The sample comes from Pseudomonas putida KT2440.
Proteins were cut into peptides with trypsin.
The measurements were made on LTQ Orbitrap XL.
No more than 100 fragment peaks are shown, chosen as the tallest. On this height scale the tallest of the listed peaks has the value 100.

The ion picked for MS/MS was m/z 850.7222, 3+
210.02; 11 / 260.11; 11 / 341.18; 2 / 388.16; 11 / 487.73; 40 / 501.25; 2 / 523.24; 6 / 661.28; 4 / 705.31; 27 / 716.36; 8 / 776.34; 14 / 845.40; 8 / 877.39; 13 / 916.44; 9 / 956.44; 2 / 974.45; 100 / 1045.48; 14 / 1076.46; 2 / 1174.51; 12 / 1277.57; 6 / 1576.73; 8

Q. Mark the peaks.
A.
705.31	y7
776.34	y8 +A
877.39	y9 +T
974.45	y10 +P
487.73	y10²⁺
1045.48	y11 +A
523.24	y11²⁺
1174.51	y12 +E
260.11	b2 +MQ
388.16	b3 +Q
501.25	b4 +L
661.28	b5 +C[Carbamidomethyl]
1277.57	b10
1576.73	b13 +VEA
956.44	y10-H2O
341.18	int. PDK
716.36	int. PDKEFV

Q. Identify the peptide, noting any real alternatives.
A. MQQLC[Carbamidomethyl]PDKEFVEAPTAGNGAAC[Carbamidomethyl]R
Confidence in the match: 99%
Also possible: none close

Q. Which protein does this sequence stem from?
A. Quinolinate synthase (nadA, A5VZW1), residues 271 to 293.

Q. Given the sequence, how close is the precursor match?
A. The theoretical value, m/z 850.7226, yields a relative error of -0.5 ppm.